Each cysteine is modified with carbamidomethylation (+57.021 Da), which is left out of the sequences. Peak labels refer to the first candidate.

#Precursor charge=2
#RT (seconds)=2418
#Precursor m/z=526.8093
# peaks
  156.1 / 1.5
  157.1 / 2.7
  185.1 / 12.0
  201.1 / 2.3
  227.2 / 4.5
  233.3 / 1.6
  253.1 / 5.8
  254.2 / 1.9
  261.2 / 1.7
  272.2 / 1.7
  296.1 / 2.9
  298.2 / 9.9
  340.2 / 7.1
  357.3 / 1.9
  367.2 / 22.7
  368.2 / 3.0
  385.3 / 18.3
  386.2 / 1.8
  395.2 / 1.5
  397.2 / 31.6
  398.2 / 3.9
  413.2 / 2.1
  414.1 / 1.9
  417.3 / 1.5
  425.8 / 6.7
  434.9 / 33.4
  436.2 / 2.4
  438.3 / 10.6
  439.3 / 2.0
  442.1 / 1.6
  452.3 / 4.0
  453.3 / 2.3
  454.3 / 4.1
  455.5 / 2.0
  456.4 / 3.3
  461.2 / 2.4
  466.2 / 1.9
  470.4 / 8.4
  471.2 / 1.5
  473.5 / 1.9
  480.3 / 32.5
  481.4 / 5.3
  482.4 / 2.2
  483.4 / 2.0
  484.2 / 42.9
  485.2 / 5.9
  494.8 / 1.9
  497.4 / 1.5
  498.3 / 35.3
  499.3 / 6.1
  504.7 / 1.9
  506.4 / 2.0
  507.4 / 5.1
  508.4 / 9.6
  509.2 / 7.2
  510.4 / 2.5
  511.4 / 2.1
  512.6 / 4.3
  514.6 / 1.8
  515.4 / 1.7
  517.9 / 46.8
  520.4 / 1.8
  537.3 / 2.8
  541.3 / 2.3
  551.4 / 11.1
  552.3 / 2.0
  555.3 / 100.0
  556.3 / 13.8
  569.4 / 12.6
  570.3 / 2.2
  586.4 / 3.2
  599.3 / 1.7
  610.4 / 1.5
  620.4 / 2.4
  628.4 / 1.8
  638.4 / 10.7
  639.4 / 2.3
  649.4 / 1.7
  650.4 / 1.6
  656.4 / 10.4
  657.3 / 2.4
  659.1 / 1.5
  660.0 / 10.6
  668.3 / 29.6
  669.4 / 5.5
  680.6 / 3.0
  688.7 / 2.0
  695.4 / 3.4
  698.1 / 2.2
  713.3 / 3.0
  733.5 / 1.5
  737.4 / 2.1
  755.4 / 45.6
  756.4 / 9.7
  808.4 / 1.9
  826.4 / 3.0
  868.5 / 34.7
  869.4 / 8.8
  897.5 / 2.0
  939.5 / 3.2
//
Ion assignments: y6 555.3, precursor-H2O(2+) 517.9, y8 755.4, y5 484.2, b5 498.3, y9 868.5, y9(2+) 434.9, b5-H2O 480.3, y4 397.2, y7 668.3, b4-H2O 367.2, b4 385.3, y6 M+1 556.3, b6 569.4, b2 185.1, b6-H2O 551.4, b7-H2O 638.4, b7 656.4, b3 298.2, y8 M+1 756.4, y9 M+1 869.4, y10(2+) or a5 470.4, y3 340.2, b5 M+1 499.3, y5 M+1 485.2, y7 M+1 669.4, b5-H2O M+1 481.4, y2 227.2, y4 M+1 398.2, b8-H2O 695.4, y10 939.5, b9 826.4, b4-H2O M+1 368.2, y6-H2O 537.3, a2 157.1, b7 M+1 657.3, a6 541.3, b7-H2O M+1 639.4, b6 M+1 570.3, y8-H2O 737.4, b6-H2O M+1 552.3, b4 M+1 386.2
Leading candidate: LALSIASGLAH
Estimated confidence: confident
Chemical formula: C47H81N13O14
Share of listed intensity explained: 80%
Observed mass: 1051.604 Da
Specificity: one end was not made by the enzyme

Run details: The sample: run type: standard; material: synthetic tryptic peptide pool. MS2 spectra: CID, acquired on Orbitrap Fusion ETD. Fragment masses are of low resolution, good to about 0.5 m/z. Sample: chemically synthesised peptides.